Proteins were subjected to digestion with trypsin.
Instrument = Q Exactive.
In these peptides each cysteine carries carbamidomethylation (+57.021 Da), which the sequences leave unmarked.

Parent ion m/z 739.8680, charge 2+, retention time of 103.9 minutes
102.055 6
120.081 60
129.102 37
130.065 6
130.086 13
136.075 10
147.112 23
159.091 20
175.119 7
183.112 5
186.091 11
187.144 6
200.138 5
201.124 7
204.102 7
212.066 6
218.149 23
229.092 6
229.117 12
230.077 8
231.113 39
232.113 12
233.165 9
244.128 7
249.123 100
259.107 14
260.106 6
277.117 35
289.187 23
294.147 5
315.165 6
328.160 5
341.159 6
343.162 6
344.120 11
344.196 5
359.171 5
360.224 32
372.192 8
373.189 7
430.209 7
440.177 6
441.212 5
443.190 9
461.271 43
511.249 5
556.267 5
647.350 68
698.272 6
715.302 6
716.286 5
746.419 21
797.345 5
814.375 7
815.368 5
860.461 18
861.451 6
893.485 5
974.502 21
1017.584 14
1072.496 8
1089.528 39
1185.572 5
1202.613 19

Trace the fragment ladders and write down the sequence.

Taking the precursor at m/z 739.8680 with its charge of 2+, we get a neutral mass of 1477.721 Da.

The y ladder begins at 19.018 (water plus a proton) and is read from the C-terminus:
y1 147.112: +128.094 = K
y2 218.149: +71.037 = A
y3 289.187: +71.038 = A
y4 360.224: +71.037 = A
y5 461.271: +101.047 = T
y6 647.350: +186.079 = W
y7 746.419: +99.069 = V
y8 860.461: +114.042 = N
y9 974.502: +114.041 = N
y10 1089.528: +115.026 = D
y11 1202.613: +113.085 = L/I
What remains between the final y ion and the whole peptide (MH+)? 276.12 = a gap that could be E + F

Putting the steps together: [gap 276.12]LDNNVWTAAAK. This is not a full sequence. L stands for leucine or isoleucine, which have the same mass.

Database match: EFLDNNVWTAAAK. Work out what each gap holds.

The gap of 276.12 is EF, calculated 276.111.
Its calculated mass is 1477.720 Da, and the precursor gives 1477.721.

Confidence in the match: very high, 99%
Peak assignments: 102.055 a1+; 120.081 immonium F; 129.102 y1-H2O+; 130.086 y1-NH3+; 147.112 y1+; 159.091 immonium W; 200.138 y2-H2O+; 201.124 y2-NH3+; 218.149 y2+; 229.092 internal-NN; 229.117 internal-LD; 230.077 internal-DN; 244.128 internal-TAA; 249.123 a2+; 259.107 b2-H2O+; 277.117 b2+; 289.187 y3+; 315.165 internal-TAAA; 328.160 internal-NNV; 341.159 internal-WTA-H2O; 343.162 internal-LDN; 344.120 internal-DNN; 359.171 internal-WTA; 360.224 y4+; 372.192 b3-H2O+; 430.209 internal-WTAA; 443.190 internal-DNNV; 461.271 y5+; 647.350 y6+; 715.302 b6-H2O+; 716.286 b6-NH3+; 746.419 y7+; 814.375 b7-H2O+; 860.461 y8+; 974.502 y9+; 1072.496 y10-NH3+; 1089.528 y10+; 1202.613 y11+